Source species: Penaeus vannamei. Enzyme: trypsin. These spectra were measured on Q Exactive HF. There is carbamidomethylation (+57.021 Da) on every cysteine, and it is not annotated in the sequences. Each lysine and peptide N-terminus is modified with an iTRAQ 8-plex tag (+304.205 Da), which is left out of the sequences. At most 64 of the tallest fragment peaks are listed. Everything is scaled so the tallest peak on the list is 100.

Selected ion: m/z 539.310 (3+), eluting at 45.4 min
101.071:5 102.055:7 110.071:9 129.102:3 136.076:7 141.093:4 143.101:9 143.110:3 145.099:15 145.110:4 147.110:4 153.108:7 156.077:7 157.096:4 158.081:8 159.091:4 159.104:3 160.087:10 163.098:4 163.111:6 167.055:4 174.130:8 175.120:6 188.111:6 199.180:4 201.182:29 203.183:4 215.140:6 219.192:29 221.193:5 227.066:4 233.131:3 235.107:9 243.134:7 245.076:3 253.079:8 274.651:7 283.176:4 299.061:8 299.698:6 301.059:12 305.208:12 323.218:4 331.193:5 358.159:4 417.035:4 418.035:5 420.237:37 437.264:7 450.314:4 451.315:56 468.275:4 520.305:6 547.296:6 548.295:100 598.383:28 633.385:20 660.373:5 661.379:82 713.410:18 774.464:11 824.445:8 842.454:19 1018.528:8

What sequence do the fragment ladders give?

At charge 3+, a precursor m/z of 539.310 gives a neutral mass of 1614.908 Da.

y ladder as read from the C-terminus, with water plus a proton (19.018) as the base:
y1 451.315: +432.297 = K(+304.21)
y2 598.383: +147.068 = F
y3 713.410: +115.027 = D
y4 842.454: +129.044 = E
What remains between the final y ion and the whole peptide (MH+)? 773.46 = a stretch that the mass alone does not identify

b ions: N-terminus first, starting mass one proton (1.007):
b1 420.237: +419.230 = D with the terminal +304.21
b2 548.295: +128.058 = Q
b3 661.379: +113.084 = L/I
b4 774.464: +113.085 = L/I
b6 1018.528: +244.064 = possibly D + E
(MH+ - H2O) less the final b ion: 579.38 = possibly F + K(+304.21)

Peptide matched to the spectrum: DQLIEDFK, computed mass 1614.908 Da. The steps do not tell L from I, so the letters chosen there are not shown by the ladders.

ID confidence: 0.99
Labelled peaks:
y1 451.315
y2 598.383
y2++ 299.698
y3 713.410
y4 842.454
b1 420.237
b2 548.295
b3 661.379
b4 774.464
b6 1018.528
y4-H2O 824.445
a2 520.305
a3 633.385
internal IE-CO 215.140
internal ED-H2O 227.066
internal IE 243.134
internal ED 245.076
internal IED 358.159
immonium Q 101.071
immonium E 102.055